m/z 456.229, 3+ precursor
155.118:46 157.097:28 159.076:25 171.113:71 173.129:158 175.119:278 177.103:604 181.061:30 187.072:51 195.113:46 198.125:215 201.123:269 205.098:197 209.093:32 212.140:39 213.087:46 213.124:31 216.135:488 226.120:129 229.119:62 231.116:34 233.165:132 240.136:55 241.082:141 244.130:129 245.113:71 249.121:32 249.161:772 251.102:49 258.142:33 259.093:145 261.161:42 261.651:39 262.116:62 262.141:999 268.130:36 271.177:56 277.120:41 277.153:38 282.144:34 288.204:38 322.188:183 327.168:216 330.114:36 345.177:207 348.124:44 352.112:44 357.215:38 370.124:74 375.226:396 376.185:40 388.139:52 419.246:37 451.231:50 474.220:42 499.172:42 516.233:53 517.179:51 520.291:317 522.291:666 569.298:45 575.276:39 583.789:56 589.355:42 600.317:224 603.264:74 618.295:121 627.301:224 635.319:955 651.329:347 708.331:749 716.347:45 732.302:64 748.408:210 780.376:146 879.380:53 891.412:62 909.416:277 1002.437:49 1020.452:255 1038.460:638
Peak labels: [(262.14, "y2"), (522.29, "y4"), (1038.46, "y8"), (375.23, "y3"), (651.33, "y5"), (909.42, "y7"), (201.12, "b2"), (1020.45, "y8-H2O"), (627.30, "y10²⁺"), (327.17, "int(SKE-H2O)"), (345.18, "int(SKE)"), (173.13, "a2"), (780.38, "y6"), (244.13, "y2-H2O"), (618.30, "y10-H2O²⁺"), (245.11, "y2-NH3"), (891.41, "y7-H2O"), (583.79, "y9²⁺"), (516.23, "int(KEEE)"), (517.18, "int(EEEE)"), (716.35, "b6"), (569.30, "b5-H2O"), (474.22, "int(SKEE)"), (376.19, "int(FLD)"), (261.65, "y4²⁺"), (575.28, "y9-NH3²⁺"), (357.22, "y3-H2O")]
Top hit: LSKEEEEFLDK
Assignment confidence: confident
Theoretical neutral mass: 1365.6664 Da; Intensity explained: 43%; Cleavages seen: 9 of 10; Protein: Acyl-coenzyme A dehydrogenase (THAPS_269316, B5YP04); Neutral mass: 1365.665 Da; Order taken from the database: D10-K11

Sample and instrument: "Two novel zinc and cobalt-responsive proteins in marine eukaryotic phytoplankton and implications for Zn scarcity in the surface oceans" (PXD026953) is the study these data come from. Sample details: organism: Thalassiosira pseudonana; strain: CCMP1335; material: whole cells; treatment: cobalt added (no zinc); time: log phase; medium: EDTA-buffered trace metal seawater medium. Digestion of the proteins employed trypsin. The instrument used was Q Exactive.